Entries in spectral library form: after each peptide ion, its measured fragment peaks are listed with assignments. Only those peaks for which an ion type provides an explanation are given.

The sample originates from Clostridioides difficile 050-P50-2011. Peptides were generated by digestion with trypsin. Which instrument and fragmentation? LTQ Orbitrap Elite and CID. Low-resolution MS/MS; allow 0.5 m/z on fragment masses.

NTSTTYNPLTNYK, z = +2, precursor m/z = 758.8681
MZ:386.17 i:0.111 annotation:b4-H2O
MZ:424.26 i:0.128 annotation:y3
MZ:487.33 i:0.262 annotation:b5-H2O
MZ:525.37 i:0.322 annotation:y4
MZ:526.27 i:0.112 annotation:y4 M+1
MZ:650.43 i:0.212 annotation:b6-H2O
MZ:651.52 i:0.315 annotation:y11++
MZ:668.41 i:0.201 annotation:b6
MZ:735.43 i:0.913 annotation:y6
MZ:736.43 i:0.381 annotation:y6 M+1
MZ:750.11 i:0.894 annotation:precursor-H2O++
MZ:764.40 i:0.110 annotation:b7-H2O
MZ:849.49 i:1.000 annotation:y7
MZ:850.62 i:0.378 annotation:y7 M+1
MZ:975.59 i:0.146 annotation:b9-NH3
MZ:1012.63 i:0.802 annotation:y8
MZ:1013.70 i:0.461 annotation:y8 M+1
MZ:1076.60 i:0.099 annotation:b10-NH3
MZ:1093.64 i:0.105 annotation:b10
MZ:1113.58 i:0.466 annotation:y9
MZ:1114.61 i:0.236 annotation:y9 M+1
MZ:1214.70 i:0.334 annotation:y10
MZ:1215.61 i:0.209 annotation:y10 M+1
MZ:1301.75 i:0.343 annotation:y11
MZ:1302.71 i:0.321 annotation:y11 M+1
Estimated confidence: near certain

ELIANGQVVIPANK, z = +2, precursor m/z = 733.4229
MZ:244.11 i:0.020 annotation:y2-NH3
MZ:332.14 i:0.021 annotation:y3
MZ:411.27 i:0.031 annotation:y4-H2O
MZ:429.25 i:1.000 annotation:y4
MZ:430.19 i:0.121 annotation:y4 M+1
MZ:541.35 i:0.034 annotation:b5
MZ:542.33 i:0.194 annotation:y5
MZ:543.32 i:0.032 annotation:y5 M+1
MZ:581.34 i:0.031 annotation:b6-NH3
MZ:612.45 i:0.055 annotation:y12++
MZ:641.44 i:0.132 annotation:y6
MZ:642.43 i:0.059 annotation:y6 M+1
MZ:722.46 i:0.020 annotation:y7-H2O
MZ:808.49 i:0.064 annotation:b8-NH3
MZ:809.56 i:0.021 annotation:b8-NH3 M+1
MZ:825.48 i:0.066 annotation:b8
MZ:868.66 i:0.031 annotation:y8
MZ:907.42 i:0.108 annotation:b9-NH3
MZ:924.47 i:0.138 annotation:b9
MZ:925.59 i:0.141 annotation:y9
MZ:926.63 i:0.044 annotation:y9 M+1
MZ:1019.55 i:0.098 annotation:b10-H2O
MZ:1020.54 i:0.166 annotation:b10-NH3
MZ:1021.66 i:0.062 annotation:b10-NH3 M+1
MZ:1037.62 i:0.509 annotation:b10
MZ:1038.62 i:0.209 annotation:b10 M+1
MZ:1110.70 i:0.076 annotation:y11
MZ:1111.75 i:0.041 annotation:y11 M+1
Estimated confidence: near certain

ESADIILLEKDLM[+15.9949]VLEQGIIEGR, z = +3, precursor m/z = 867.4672
MZ:361.25 i:0.219 annotation:y3
MZ:474.36 i:0.352 annotation:y4
MZ:587.41 i:0.191 annotation:y5
MZ:644.56 i:0.696 annotation:y6
MZ:645.49 i:0.176 annotation:y6 M+1
MZ:744.61 i:0.199 annotation:b13++
MZ:772.36 i:0.508 annotation:y7
MZ:794.20 i:0.478 annotation:b14++
MZ:808.96 i:0.217 annotation:y14++
MZ:841.54 i:0.242 annotation:b15-H2O++
MZ:901.57 i:0.667 annotation:y8
MZ:902.61 i:0.203 annotation:y8 M+1
MZ:930.25 i:0.265 annotation:y16++
MZ:979.30 i:0.193 annotation:b17++
MZ:986.88 i:0.509 annotation:y17++
MZ:1007.70 i:0.352 annotation:b18++
MZ:1014.65 i:0.177 annotation:y9
MZ:1043.14 i:0.365 annotation:y18++
MZ:1064.03 i:0.401 annotation:b19++
MZ:1120.75 i:1.000 annotation:b20++
MZ:1185.18 i:0.596 annotation:b21++
Estimated confidence: near certain

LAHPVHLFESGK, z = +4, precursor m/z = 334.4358
MZ:120.14 i:0.036 annotation:immonium F
MZ:291.17 i:0.107 annotation:y3
MZ:306.18 i:0.142 annotation:b8+++ or y8+++
MZ:384.52 i:0.120 annotation:y10+++ or b7++
MZ:408.08 i:1.000 annotation:y11+++
MZ:420.31 i:0.084 annotation:y4
MZ:507.44 i:0.160 annotation:y9++
Estimated confidence: near certain

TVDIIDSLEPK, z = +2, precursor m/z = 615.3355
MZ:201.20 i:0.154 annotation:b2
MZ:244.16 i:0.216 annotation:y2
MZ:316.17 i:0.276 annotation:b3
MZ:373.35 i:0.233 annotation:y3
MZ:401.21 i:0.168 annotation:y7++ or a4
MZ:429.29 i:0.151 annotation:b4
MZ:486.33 i:0.095 annotation:y4
MZ:524.43 i:0.118 annotation:b5-H2O
MZ:542.47 i:0.127 annotation:b5
MZ:606.06 i:1.000 annotation:precursor-H2O++
MZ:688.39 i:0.402 annotation:y6
MZ:726.40 i:0.136 annotation:b7-H2O
MZ:801.48 i:0.694 annotation:y7
MZ:839.47 i:0.194 annotation:b8-H2O
MZ:857.49 i:0.232 annotation:b8
MZ:858.57 i:0.126 annotation:b8 M+1
MZ:914.66 i:0.231 annotation:y8
MZ:968.46 i:0.408 annotation:b9-H2O
MZ:969.60 i:0.159 annotation:b9-H2O M+1
MZ:986.52 i:0.477 annotation:b9
MZ:987.65 i:0.189 annotation:b9 M+1
MZ:1029.66 i:0.998 annotation:y9
MZ:1030.67 i:0.230 annotation:y9 M+1
Estimated confidence: near certain

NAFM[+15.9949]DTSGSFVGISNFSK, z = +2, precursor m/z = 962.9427
MZ:582.37 i:0.373 annotation:y5
MZ:696.26 i:0.138 annotation:b6
MZ:752.55 i:1.000 annotation:y7
MZ:840.45 i:0.188 annotation:b8
MZ:851.72 i:0.267 annotation:y8
MZ:852.55 i:0.157 annotation:y8 M+1
MZ:870.79 i:0.333 annotation:y16++
MZ:1074.62 i:0.141 annotation:b10
MZ:1173.60 i:0.316 annotation:b11
MZ:1212.61 i:0.343 annotation:b12-H2O
MZ:1229.65 i:0.181 annotation:y12
MZ:1326.60 i:0.144 annotation:b13-NH3
MZ:1330.90 i:0.125 annotation:y13
MZ:1343.88 i:0.397 annotation:b13
Estimated confidence: near certain